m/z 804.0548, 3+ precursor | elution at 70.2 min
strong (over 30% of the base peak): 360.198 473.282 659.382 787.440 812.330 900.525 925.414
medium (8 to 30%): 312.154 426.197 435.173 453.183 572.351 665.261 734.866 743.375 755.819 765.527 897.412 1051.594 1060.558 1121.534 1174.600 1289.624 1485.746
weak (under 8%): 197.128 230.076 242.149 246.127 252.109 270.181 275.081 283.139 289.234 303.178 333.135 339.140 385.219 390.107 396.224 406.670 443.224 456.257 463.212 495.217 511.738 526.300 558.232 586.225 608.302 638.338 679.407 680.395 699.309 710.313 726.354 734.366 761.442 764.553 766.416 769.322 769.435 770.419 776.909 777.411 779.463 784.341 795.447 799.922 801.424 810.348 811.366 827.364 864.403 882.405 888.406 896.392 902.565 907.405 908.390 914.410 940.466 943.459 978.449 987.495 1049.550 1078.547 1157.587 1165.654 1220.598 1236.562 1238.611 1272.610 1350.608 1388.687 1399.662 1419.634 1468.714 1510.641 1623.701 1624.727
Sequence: [Carbamyl]-AHSNPDFLPVDNC[Carbamidomethyl]LQSVLGQR
How sure: near certain, 99%
Calculated mass: 2409.1495 Da
Intensity explained: 79%
Cleavages seen: 17 of 20
Protein: Striatin-interacting protein 1 (STRIP1, Q5VSL9)
Protein positions: 786-806
Residues the ladder does not order: A1-H2, P5-D6, Q20-R21
Fragment ions: internal PV = 197.13; internal DN = 230.08; internal LQ = 242.15; b2 = 252.11; internal VLG = 270.18; internal NC[Carbamidomethyl] = 275.08; y2 = 303.18; internal PVD = 312.15; b6 2+ = 333.14; b3 = 339.14; y3 = 360.20; y7-H2O 2+ = 385.22; internal DNC[Carbamidomethyl] = 390.11; b7 2+ = 406.67; internal PVDN = 426.20; b4-H2O = 435.17; b4 = 453.18; y4-NH3 = 456.26; b8 2+ = 463.21; y4 = 473.28; b9 2+ = 511.74; y5 = 572.35; internal PVDNC[Carbamidomethyl] = 586.23; y6 = 659.38; b6 = 665.26; internal PVDNC[Carbamidomethyl]L = 699.31; y13-H2O 2+ = 734.37; y13-NH3 2+ = 734.87; y13 2+ = 743.38; b13 2+ = 755.82; y7-H2O = 769.44; y7-NH3 = 770.42; a7 = 784.34; y7 = 787.44; y14 2+ = 799.92; b7 = 812.33; y8 = 900.53; b8-H2O = 907.41; b8-NH3 = 908.39; b8 = 925.41; y9 = 1060.56; b10 = 1121.53; y10 = 1174.60; b11 = 1236.56; y11 = 1289.62; b12 = 1350.61; y12 = 1388.69; y13-NH3 = 1468.71; y13 = 1485.75; b13 = 1510.64

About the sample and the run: The sample analysed here came from Homo sapiens. Sample details: strain: BT-474; material: cultured breast cancer cells; extract: full proteome, hydrophilic strong anion exchange fractionation; fraction: 8. Proteins were digested with trypsin. These are HCD spectra.